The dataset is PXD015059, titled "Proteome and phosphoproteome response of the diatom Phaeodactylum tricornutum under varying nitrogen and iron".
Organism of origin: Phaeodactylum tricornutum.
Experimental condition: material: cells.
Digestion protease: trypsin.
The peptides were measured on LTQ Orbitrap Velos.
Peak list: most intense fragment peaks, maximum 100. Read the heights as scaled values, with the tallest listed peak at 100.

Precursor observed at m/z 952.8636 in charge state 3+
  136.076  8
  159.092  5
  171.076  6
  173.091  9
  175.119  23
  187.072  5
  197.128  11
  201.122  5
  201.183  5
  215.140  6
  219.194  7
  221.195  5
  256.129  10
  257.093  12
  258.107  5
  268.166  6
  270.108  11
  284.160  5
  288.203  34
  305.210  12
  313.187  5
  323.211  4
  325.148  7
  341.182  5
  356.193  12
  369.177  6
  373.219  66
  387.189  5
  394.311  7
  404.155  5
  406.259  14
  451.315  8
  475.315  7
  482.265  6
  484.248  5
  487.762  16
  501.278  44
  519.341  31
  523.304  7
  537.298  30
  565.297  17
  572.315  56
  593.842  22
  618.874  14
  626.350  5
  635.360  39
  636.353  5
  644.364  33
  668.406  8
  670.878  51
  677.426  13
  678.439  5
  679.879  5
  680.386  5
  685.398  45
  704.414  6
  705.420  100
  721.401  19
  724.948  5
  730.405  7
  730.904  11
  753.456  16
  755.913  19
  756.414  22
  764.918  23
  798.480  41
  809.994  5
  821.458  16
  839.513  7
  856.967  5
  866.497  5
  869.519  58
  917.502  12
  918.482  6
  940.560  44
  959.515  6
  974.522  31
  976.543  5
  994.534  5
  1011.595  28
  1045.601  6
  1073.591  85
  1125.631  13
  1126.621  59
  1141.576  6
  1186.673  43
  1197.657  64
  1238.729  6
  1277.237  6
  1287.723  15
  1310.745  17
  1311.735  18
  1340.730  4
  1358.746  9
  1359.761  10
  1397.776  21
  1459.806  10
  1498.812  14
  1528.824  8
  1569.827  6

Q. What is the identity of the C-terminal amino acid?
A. Arginine, R.

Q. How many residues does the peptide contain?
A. Number of residues: 25.

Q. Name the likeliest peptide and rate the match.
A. [iTRAQ8plex]-TLWPDGVLTATSLADAAALLAQPTR
Estimated probability: 99%

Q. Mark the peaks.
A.
175.12: y1
373.22: y3
501.28: y4
572.32: y5
685.40: y6
798.48: y7
869.52: y8
940.56: y9
1011.60: y10
1126.62: y11
1197.66: y12
1310.75: y13
1397.78: y14
1498.81: y15
406.26: b1
519.34: b2
705.42: b3
917.50: b5
974.52: b6
1073.59: b7
1186.67: b8
1287.72: b9
1358.75: b10
1459.81: b11
356.19: y3-NH3
484.25: y4-NH3
1528.82: b12-H2O
677.43: a3
1045.60: a7
173.09: internal-TA
187.07: internal-AD
197.13: internal-LT-H2O
201.12: internal-SL
215.14: internal-LT
258.11: internal-ADA
270.11: internal-PDG
313.19: internal-LAQ
369.18: internal-PDGV
387.19: internal-SLAD
159.09: Imm-W
305.21: intact tag
1359.76: b10+i

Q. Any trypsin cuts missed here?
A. No site was missed.